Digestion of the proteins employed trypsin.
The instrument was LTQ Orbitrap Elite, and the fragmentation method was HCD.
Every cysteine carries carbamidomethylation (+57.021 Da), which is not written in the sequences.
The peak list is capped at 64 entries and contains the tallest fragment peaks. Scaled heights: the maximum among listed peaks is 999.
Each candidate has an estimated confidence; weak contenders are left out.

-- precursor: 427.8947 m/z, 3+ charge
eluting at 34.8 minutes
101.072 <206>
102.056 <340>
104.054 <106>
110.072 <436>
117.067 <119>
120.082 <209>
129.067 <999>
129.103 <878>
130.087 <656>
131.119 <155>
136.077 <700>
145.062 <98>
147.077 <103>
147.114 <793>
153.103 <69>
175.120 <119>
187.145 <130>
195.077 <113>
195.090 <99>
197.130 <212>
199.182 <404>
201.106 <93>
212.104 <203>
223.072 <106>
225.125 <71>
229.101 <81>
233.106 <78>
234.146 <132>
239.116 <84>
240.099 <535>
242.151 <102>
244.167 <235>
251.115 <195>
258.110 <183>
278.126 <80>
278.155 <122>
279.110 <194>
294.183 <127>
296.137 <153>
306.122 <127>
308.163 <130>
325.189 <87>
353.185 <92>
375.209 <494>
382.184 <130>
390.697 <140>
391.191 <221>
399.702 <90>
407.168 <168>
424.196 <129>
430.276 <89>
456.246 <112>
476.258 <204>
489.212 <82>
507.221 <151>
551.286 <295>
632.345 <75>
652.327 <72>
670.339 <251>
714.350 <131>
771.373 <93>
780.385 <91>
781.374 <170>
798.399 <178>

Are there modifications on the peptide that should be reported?
The answer is no.

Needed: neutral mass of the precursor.
The expression (m/z − 1.00728) × 3 evaluates to 1280.662 Da.

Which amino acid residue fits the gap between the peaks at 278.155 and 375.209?
Gap of 97.054 observed, consistent with residue mass 97.053 for proline (P).

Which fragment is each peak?
147.114 y1 +K, 278.155 y2 +M, 375.209 y3 +P, 476.258 y4 +T, 670.339 y6 +GH, 798.399 y7 +Q, 399.702 y7²⁺, 456.246 y8²⁺ +I, 258.110 b2 +EQ, 129.103 y1-H2O, 130.087 y1-NH3, 780.385 y7-H2O, 781.374 y7-NH3, 390.697 y7-H2O²⁺, 391.191 y7-NH3²⁺, 240.099 b2-H2O, 353.185 b3-H2O, 102.056 a1, 278.126 internal GHT-H2O, 296.137 internal GHT, 424.196 internal QGHT, 101.072 immonium Q, 104.054 immonium M, 110.072 immonium H

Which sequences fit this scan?
EQIIQGHTPMK, probability 0.99

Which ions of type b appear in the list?
b2.

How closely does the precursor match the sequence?
The theoretical m/z is 427.8922, which gives an error of +5.9 ppm.

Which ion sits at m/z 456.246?
Peak m/z 456.246 -> y8²⁺: the last 8 residues (IQGHTPMK), charge 2+.